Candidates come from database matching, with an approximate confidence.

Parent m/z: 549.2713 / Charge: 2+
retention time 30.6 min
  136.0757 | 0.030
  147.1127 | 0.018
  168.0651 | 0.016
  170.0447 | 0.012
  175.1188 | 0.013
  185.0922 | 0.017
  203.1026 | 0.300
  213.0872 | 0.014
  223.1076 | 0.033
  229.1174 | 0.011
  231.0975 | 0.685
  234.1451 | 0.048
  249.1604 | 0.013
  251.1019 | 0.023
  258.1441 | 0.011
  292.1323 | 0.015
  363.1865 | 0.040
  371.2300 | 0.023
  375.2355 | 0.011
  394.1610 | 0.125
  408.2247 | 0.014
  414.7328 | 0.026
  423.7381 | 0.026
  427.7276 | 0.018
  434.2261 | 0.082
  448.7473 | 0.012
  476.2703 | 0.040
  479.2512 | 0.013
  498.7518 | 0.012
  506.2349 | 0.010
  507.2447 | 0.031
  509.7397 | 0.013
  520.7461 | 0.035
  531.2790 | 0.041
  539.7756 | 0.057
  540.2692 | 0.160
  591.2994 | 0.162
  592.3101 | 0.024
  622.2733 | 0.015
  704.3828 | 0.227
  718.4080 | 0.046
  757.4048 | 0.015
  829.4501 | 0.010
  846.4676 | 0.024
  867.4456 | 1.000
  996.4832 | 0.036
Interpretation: TEYLDIESK
Match confidence: firm
PTMs: none
Calculated monoisotopic mass: 1096.5288 Da
Mass error: -0.7 ppm
Share of listed intensity explained: 85%
Precursor neutral mass: 1096.528 Da
Order taken from the database: none
Annotated peaks: imm(Y) at 136.0757; y1 at 147.1127; a2 at 203.1026; b2-H2O at 213.0872; internal-LD at 229.1174; b2 at 231.0975; y2 at 234.1451; y3 at 363.1865; b3 at 394.1610; y7²⁺ at 434.2261; y4 at 476.2703; a4 at 479.2512; y8²⁺ at 498.7518; b4 at 507.2447; precursor-H2O²⁺ at 540.2692; y5 at 591.2994; b5 at 622.2733; y6 at 704.3828; y7 at 867.4456; y8 at 996.4832

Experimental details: Sample details: run type: standard. Fragmentation: HCD. Sample: chemically synthesised peptides.